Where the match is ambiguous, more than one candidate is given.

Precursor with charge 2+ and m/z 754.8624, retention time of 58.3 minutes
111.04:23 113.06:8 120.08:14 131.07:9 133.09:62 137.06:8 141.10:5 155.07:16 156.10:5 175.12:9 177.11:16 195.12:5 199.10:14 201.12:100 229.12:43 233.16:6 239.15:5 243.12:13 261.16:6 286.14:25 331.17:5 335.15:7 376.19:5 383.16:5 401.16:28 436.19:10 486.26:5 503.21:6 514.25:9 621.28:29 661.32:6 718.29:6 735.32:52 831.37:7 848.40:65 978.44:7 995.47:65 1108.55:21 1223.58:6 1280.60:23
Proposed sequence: DIGDLFLNGQTC(cam)R
Match confidence: 0.99
Runners-up: nothing close
Chemical formula: C63H101N19O22S | Precursor error: +0.9 ppm | Bond coverage: 10 of 12 | From protein: Stabilin-2 (STAB2, Q8WWQ8) | Protein positions: 1849-1861 | Neutral mass: 1507.710 Da | Order taken from the database: D1-I2, G9-Q10
Labelled peaks:
- immonium F, 120.08
- y1, 175.12
- a2, 201.12
- b2, 229.12
- int LF-CO, 233.16
- int LF, 261.16
- b3, 286.14
- y2, 335.15
- int DLF, 376.19
- b4-H2O, 383.16
- b4, 401.16
- y3, 436.19
- a5, 486.26
- b5, 514.25
- y5, 621.28
- b6, 661.32
- y6-NH3, 718.29
- y6, 735.32
- y7-NH3, 831.37
- y7, 848.40
- y8-NH3, 978.44
- y8, 995.47
- y9, 1108.55
- y10, 1223.58
- y11, 1280.60

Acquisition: Sample: Homo sapiens. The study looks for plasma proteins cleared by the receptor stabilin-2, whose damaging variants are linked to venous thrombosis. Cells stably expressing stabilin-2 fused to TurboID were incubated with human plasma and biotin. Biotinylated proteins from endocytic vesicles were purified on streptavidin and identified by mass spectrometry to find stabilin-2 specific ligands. The sample: material: cultured cells incubated with human plasma; treatment: human plasma and biotin (TurboID proximity labeling); extract: streptavidin pull-down of biotinylated proteins. The digest was prepared with trypsin. Note that the data were acquired on Q Exactive with HCD fragmentation.